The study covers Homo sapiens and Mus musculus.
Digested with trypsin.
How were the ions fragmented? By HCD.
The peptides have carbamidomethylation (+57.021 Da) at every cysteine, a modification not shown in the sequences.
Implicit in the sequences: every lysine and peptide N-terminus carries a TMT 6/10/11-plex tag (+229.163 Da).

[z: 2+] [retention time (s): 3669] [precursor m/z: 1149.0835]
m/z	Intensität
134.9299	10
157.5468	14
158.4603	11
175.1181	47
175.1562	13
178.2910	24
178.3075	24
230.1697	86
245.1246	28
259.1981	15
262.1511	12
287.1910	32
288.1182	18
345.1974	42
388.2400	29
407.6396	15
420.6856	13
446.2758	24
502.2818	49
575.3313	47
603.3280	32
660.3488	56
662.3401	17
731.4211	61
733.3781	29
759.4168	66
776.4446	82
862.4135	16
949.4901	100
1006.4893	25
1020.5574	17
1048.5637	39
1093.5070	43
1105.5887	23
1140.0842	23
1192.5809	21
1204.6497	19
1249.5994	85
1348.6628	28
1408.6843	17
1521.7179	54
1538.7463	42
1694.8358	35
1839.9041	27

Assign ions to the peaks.
175.1181  y1 +R
262.1511  y2 +S
446.2758  y4 +AL
662.3401  y6 +SE
733.3781  y7 +A
862.4135  y8 +E
1006.4893  y10 +GS
1093.5070  y11 +S
1192.5809  y12 +V
1249.5994  y13 +G
1348.6628  y14 +V
1538.7463  y15 +W[+3.9949]
1694.8358  y17 +GV
287.1910  b1 +G
388.2400  b2 +T
502.2818  b3 +N
603.3280  b4 +T
660.3488  b5 +G
759.4168  b6 +V
949.4901  b7 +W[+3.9949]
1048.5637  b8 +V
1105.5887  b9 +G
1204.6497  b10 +V
245.1246  y2-NH3
1521.7179  y15-NH3
259.1981  a1
575.3313  a4
731.4211  a6
1140.0842  p-H2O^2
288.1182  int(SEA)
230.1697  tag ion

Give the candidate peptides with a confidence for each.
GTNTGVW[+3.9949]VGVSGSEASEALSR
Confidence in the match: good

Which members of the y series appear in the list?
y1, y2, y4, y6, y7, y8, y10, y11, y12, y13, y14, y15 and y17.

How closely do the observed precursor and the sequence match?
Calculated m/z: 1149.0822; error: +1.1 ppm.